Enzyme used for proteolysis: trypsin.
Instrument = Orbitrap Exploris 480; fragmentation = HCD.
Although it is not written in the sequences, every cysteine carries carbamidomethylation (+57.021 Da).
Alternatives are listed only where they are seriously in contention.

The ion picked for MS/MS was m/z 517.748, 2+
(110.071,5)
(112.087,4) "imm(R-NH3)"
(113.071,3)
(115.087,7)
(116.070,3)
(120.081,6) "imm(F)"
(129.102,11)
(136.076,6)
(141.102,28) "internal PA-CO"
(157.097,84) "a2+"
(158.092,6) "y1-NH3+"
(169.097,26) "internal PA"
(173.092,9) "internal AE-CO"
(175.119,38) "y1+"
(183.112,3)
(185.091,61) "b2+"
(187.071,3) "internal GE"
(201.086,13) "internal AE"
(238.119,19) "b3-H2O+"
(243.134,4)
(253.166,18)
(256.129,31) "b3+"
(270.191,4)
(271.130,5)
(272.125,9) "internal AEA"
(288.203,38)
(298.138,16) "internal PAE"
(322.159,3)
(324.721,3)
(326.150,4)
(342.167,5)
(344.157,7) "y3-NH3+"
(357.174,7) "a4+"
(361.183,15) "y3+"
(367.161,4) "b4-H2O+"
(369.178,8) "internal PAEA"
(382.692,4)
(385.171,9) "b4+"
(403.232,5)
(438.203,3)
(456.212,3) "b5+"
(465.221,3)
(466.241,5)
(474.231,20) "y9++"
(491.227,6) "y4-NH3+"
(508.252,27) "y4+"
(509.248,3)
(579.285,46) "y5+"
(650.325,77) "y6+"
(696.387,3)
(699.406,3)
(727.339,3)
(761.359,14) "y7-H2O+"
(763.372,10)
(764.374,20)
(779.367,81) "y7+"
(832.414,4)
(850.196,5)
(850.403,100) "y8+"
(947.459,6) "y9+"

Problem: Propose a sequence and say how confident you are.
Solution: SPAEAAFGER, probability 99%

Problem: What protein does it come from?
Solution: Tyrosine/serine phosphatase (Rmet_0561, Q1LQX9), residues 100 to 109.

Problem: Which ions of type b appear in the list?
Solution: b2, b3, b4 and b5.

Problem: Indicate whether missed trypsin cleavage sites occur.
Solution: It has none.